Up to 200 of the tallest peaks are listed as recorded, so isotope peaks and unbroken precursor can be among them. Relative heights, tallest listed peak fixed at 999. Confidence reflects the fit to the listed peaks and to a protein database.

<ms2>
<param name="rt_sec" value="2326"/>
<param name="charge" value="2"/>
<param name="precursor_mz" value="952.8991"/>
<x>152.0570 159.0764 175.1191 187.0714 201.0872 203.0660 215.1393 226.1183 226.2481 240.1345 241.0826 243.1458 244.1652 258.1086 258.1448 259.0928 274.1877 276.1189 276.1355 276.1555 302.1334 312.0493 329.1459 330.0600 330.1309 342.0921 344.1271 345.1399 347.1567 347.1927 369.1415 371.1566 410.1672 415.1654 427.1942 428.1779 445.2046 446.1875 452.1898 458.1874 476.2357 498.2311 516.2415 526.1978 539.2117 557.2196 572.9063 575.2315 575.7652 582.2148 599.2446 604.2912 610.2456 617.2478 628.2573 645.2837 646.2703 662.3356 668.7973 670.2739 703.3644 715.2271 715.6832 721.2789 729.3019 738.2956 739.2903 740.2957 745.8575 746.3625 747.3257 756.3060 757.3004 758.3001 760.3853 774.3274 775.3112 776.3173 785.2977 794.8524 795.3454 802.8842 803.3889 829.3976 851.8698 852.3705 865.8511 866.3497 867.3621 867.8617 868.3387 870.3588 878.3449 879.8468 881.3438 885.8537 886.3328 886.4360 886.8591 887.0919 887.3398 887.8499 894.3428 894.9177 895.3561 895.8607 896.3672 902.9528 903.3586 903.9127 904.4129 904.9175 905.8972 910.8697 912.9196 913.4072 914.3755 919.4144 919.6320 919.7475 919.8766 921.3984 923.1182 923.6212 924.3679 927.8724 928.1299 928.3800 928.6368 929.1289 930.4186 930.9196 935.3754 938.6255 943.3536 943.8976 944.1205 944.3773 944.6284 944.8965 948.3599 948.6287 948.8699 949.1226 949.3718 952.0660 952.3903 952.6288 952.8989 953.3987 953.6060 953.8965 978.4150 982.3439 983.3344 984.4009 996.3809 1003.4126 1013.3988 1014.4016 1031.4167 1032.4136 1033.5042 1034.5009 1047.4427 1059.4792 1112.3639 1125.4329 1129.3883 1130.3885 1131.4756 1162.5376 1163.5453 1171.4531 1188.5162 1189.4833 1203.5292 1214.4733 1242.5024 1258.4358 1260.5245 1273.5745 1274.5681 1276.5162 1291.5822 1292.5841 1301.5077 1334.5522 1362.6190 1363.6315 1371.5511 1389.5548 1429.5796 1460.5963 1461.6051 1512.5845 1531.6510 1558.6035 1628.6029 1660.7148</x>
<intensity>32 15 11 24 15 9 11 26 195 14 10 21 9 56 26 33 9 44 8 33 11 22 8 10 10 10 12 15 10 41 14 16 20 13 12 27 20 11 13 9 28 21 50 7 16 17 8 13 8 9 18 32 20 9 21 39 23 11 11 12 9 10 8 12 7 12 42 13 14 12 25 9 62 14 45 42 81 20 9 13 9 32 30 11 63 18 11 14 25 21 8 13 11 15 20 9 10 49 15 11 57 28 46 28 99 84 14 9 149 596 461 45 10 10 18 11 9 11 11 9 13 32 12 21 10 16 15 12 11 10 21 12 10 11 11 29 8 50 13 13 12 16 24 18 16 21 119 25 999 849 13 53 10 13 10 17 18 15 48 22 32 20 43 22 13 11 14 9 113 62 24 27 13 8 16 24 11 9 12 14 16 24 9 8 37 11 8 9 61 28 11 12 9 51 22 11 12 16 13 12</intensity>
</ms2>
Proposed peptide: SDNKAEEFGS[+79.9663]GVQEAEK 99%
Modifications: phosphorylation on S10
Elemental formula: C75H118N21O35P
Mass error: -0.0 ppm
Backbone bonds with an ion: 15 of 16
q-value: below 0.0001
Precursor neutral mass: 1903.784 Da
Stretches of unproven order: S1-D2
Peaks accounted for: 201.0872 = internal-AE, 203.0660 = b2, 241.0826 = internal-EE-18, 243.1458 = internal-NK, 258.1086 = internal-QE, 258.1448 = y2-18, 259.0928 = internal-EE, 276.1555 = y2, 329.1459 = internal-QEA, 330.1309 = internal-AEE, 347.1927 = y3, 427.1942 = b4-18, 428.1779 = b4-17, 445.2046 = b4, 458.1874 = internal-QEAE, 476.2357 = y4, 498.2311 = b5-18, 516.2415 = b5, 604.2912 = y5, 628.2573 = b6-17, 645.2837 = b6, 703.3644 = y6, 745.8575 = y14-98^2, 746.3625 = y14-98^2 iso1, 757.3004 = b7-17, 758.3001 = b7-17 iso1, 760.3853 = y7, 774.3274 = b7, 794.8524 = y14^2, 802.8842 = y15-98^2, 803.3889 = y15-98^2 iso1, 829.3976 = y8-98, 851.8698 = y15^2, 852.3705 = y15^2 iso1, 879.8468 = b16^2, 903.9127 = parent-98^2, 904.4129 = parent-98^2 iso1, 904.9175 = parent-98^2 iso2, 921.3984 = b8, 943.8976 = parent-18^2, 952.8989 = parent^2, 953.3987 = parent^2 iso1, 953.8965 = parent^2 iso2, 978.4150 = b9, 984.4009 = y9, 1033.5042 = y10-98, 1034.5009 = y10-98 iso1, 1047.4427 = b10-98, 1131.4756 = y10, 1162.5376 = y11-98, 1163.5453 = y11-98 iso1, 1203.5292 = b12-98, 1242.5024 = y11-18, 1260.5245 = y11, 1291.5822 = y12-98, 1292.5841 = y12-98 iso1, 1301.5077 = b12, 1362.6190 = y13-98, 1363.6315 = y13-98 iso1, 1371.5511 = y12-18, 1389.5548 = y12, 1460.5963 = y13, 1461.6051 = y13 iso1, 1558.6035 = b14, 1660.7148 = b16-98

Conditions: Sample organism: Arabidopsis thaliana. The sample: strain: Col-0; genotype: wild type; material: shoot; treatment: abscisic acid (ABA); dose: 50 µM; time: 90 min; extract: phosphopeptide enrichment (HAMMOC). Digestion enzyme: trypsin. The measurements used Q Exactive as the mass spectrometer and HCD for fragmentation.